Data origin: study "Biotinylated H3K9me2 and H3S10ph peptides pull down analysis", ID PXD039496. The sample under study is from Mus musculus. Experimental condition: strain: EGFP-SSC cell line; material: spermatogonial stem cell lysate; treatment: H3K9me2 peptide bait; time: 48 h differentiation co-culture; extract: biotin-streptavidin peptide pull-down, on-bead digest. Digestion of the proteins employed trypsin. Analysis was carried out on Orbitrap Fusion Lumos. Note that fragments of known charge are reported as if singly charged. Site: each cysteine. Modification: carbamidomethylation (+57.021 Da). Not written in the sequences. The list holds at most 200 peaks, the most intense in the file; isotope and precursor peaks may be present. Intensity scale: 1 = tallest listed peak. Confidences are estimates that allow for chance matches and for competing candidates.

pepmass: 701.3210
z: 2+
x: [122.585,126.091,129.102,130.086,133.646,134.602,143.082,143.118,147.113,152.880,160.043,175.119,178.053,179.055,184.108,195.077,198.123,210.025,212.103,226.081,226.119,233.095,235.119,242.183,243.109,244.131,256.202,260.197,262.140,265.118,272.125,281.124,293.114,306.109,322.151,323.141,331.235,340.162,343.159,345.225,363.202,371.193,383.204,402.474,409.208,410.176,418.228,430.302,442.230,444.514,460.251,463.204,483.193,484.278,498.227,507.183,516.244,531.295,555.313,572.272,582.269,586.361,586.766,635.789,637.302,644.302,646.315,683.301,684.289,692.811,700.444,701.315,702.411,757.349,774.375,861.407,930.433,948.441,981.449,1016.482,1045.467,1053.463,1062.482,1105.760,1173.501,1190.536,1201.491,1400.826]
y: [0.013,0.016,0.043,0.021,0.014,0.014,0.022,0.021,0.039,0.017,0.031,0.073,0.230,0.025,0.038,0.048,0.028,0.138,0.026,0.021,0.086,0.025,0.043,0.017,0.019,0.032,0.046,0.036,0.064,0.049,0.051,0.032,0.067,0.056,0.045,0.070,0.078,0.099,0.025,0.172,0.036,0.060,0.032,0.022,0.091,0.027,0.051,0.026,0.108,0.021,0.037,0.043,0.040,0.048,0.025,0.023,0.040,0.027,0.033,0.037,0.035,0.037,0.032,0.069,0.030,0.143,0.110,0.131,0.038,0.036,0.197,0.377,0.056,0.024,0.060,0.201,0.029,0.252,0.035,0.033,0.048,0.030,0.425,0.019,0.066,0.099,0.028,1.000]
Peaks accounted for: [(175.119, "y1"), (184.108, "a2"), (195.077, "b2-17"), (212.103, "b2"), (322.151, "b3-18"), (340.162, "b3"), (345.225, "y3"), (460.251, "y4"), (586.766, "y11-18^2"), (635.789, "y12-17^2"), (644.302, "y12^2"), (646.315, "y6"), (692.811, "parent-17^2"), (757.349, "y7-17"), (774.375, "y7"), (861.407, "y8"), (930.433, "y9-18"), (948.441, "y9"), (1062.482, "y10"), (1190.536, "y11")]
Putative peptide: NPQNSSQS[Formyl]ADGLR
Estimated confidence: 90%
Mass error: -0.4 ppm; Explained intensity: 31%; From protein: Splicing factor U2AF 35 kDa subunit (U2af1, Q9D883); Species: Mus musculus; Observed mass: 1400.627 Da